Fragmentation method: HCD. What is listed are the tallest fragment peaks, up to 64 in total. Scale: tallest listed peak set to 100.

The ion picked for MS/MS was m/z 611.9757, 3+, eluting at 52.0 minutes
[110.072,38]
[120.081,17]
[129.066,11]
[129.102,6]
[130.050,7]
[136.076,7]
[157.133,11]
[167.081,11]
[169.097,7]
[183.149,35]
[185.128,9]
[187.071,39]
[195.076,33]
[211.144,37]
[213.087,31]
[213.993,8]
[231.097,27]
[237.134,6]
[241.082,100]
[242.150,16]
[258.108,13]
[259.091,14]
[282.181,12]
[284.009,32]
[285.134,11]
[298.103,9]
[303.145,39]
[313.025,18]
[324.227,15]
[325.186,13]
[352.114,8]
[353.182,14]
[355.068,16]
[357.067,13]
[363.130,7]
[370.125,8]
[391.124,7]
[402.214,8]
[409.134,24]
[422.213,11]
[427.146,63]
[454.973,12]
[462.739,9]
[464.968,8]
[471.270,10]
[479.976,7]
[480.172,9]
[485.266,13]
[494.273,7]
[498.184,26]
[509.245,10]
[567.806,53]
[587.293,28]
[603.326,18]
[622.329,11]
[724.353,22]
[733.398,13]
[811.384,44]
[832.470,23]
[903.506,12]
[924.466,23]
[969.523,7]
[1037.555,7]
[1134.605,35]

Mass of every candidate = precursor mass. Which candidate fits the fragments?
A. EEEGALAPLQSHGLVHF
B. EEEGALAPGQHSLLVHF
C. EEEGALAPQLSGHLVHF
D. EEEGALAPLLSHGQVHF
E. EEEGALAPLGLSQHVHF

D
Matches among the b and y ions: 9 for A, 7 for B, 7 for C, 12 for D and 9 for E.

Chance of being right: 0.99
Ion assignments:
mz,ion
303.15,y2+ +HF
402.21,y3+ +V
587.29,y5+ +GQ
724.35,y6+ +H
811.38,y7+ +S
924.47,y8+ +L
462.74,y8++
1037.56,y9+ +L
1134.61,y10+ +P
567.81,y10++
603.33,y11++ +A
259.09,b2+ +EE
285.13,y2-H2O+
241.08,b2-H2O+
370.13,b3-H2O+
427.15,b4-H2O+
498.18,b5-H2O+
231.10,a2+
129.07,int GA
157.13,int AL-CO
169.10,int AP
183.15,int PL-CO
185.13,int AL
187.07,int EG
211.14,int PL
237.13,int VH
242.15,int GAL
258.11,int EGA
282.18,int LAP
324.23,int PLL
422.21,int HGQV
110.07,immonium H
120.08,immonium F